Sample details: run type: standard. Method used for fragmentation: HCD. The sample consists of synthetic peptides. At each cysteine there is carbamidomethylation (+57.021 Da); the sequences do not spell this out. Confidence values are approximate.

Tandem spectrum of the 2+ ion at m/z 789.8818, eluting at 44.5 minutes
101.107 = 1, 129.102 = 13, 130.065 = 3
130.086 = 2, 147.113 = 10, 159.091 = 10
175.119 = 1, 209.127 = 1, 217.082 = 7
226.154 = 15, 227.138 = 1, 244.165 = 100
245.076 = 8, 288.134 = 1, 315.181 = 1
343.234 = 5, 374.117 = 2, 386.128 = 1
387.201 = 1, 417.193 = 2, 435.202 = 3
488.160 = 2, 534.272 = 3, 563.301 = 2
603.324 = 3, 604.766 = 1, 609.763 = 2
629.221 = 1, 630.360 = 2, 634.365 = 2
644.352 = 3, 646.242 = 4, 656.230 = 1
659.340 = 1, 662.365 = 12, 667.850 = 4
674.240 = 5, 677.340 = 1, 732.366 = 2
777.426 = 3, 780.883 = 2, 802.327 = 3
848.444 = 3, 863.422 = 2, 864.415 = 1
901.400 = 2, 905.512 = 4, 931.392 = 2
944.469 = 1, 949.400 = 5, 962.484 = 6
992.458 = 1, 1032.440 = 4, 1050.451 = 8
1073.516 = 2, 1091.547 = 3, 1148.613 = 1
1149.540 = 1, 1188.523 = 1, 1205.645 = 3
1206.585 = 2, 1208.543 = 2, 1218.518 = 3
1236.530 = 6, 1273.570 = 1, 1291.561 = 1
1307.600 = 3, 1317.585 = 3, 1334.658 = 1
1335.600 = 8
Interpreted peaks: K immonium = 101.11; y1-H2O = 129.10; y1-NH3 = 130.09; y1 = 147.11; W immonium = 159.09; a2 = 217.08; y2-H2O = 226.15; y2-NH3 = 227.14; y2 = 244.17; b2 = 245.08; TW internal = 288.13; WK internal = 315.18; y3 = 343.23; b3 = 374.12; TWV internal = 387.20; FTW-H2O internal = 417.19; FTW internal = 435.20; b5 = 488.16; FTWV internal = 534.27; y10++ = 603.32; b10-H2O++ = 609.76; y5 = 630.36; a6 = 646.24; b6-H2O = 656.23; y11-NH3++ = 659.34; y11++ = 667.85; b6 = 674.24; y12++ = 732.37; y6 = 777.43; precursor-H2O++ = 780.88; b7 = 802.33; y7 = 905.51; b8-H2O = 931.39; b8 = 949.40; b9-H2O = 1032.44; b9 = 1050.45; y9 = 1148.61; y10 = 1205.65; b10-H2O = 1218.52; b10 = 1236.53; a11 = 1307.60; b11-H2O = 1317.59; b11 = 1335.60
Top hit: DEEGGWKFTWVPK
Confidence in the match: 0.99
PTMs: none
Precursor error: -1.5 ppm
Backbone bonds with an ion: 12 of 12
Residues the ladder does not order: none